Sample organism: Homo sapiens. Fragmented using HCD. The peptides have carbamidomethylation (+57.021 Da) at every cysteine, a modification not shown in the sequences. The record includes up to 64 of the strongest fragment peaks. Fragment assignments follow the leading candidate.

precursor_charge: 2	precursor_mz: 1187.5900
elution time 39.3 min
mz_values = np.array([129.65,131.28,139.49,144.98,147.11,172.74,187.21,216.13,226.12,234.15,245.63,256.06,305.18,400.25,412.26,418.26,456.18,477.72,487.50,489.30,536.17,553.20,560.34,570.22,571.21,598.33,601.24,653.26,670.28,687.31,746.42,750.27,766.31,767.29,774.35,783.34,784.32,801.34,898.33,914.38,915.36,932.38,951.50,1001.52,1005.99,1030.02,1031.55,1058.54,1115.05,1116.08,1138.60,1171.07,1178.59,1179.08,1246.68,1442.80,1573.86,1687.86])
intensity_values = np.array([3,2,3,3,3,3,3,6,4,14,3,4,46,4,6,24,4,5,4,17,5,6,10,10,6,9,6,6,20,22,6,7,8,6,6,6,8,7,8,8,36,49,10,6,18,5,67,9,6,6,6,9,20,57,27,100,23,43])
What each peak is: [(147.11, "y1"), (216.13, "y2-H2O"), (234.15, "y2"), (305.18, "y3"), (400.25, "y4-H2O"), (412.26, "PVSK internal"), (418.26, "y4"), (456.18, "b6-H2O"), (489.30, "y5"), (560.34, "y6"), (570.22, "b7-H2O"), (571.21, "b7-NH3"), (670.28, "b8-NH3"), (687.31, "b8"), (746.42, "y7"), (783.34, "b9-H2O"), (784.32, "b9-NH3"), (801.34, "b9"), (914.38, "b10-H2O"), (915.36, "b10-NH3"), (932.38, "b10"), (1001.52, "y19^2"), (1030.02, "y20^2"), (1031.55, "y10"), (1058.54, "y21^2"), (1178.59, "parent-H2O^2"), (1179.08, "parent-NH3^2"), (1246.68, "y12"), (1442.80, "y14"), (1573.86, "y15"), (1687.86, "y16")]
Peptide call: SGNGGTNVNMPVSKPTSWAAIASK, probability 99%
Modified residues: none | Elemental formula: C101H164N30O34S | Precursor mass error: -3.9 ppm | Share of listed intensity explained: 81% | Bond coverage: 15 of 23 | Species: Homo sapiens